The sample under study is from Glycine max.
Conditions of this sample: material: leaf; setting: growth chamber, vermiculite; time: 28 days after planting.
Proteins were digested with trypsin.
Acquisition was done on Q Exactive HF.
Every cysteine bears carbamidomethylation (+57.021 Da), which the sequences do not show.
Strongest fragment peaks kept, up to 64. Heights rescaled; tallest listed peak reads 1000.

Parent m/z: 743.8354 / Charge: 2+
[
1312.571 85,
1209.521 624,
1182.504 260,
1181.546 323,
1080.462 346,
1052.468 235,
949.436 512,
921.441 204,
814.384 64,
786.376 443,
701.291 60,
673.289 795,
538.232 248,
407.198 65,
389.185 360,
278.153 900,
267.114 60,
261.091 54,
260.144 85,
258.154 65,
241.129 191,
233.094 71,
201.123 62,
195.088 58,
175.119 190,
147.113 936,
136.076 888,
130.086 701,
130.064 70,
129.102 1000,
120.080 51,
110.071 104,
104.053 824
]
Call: TREGNDLYMEMK, probability 0.99
Mods: none
Calculated monoisotopic mass: 1485.6592 Da
Intensity explained: 86%
Bond coverage: 7 of 11
Protein: ATP synthase subunit beta, chloroplastic (atpB, Q2PMV0)
Location: 206-217
Species: Glycine max
Neutral mass: 1485.656 Da
Residues the ladder does not order: T1-R2, E3-D6
Matched peaks:
- immonium M, 104.053
- y1-H2O, 129.102
- y1-NH3, 130.086
- immonium Y, 136.076
- y1, 147.113
- internal ME-CO, 233.094
- b2-NH3, 241.129
- b2, 258.154
- y2-H2O, 260.144
- internal ME, 261.091
- y2, 278.153
- y3-H2O, 389.185
- y3, 407.198
- y4, 538.232
- b6, 673.289
- y5, 701.291
- b7, 786.376
- y6, 814.384
- a8, 921.441
- b8, 949.436
- b9, 1080.462
- b10, 1209.521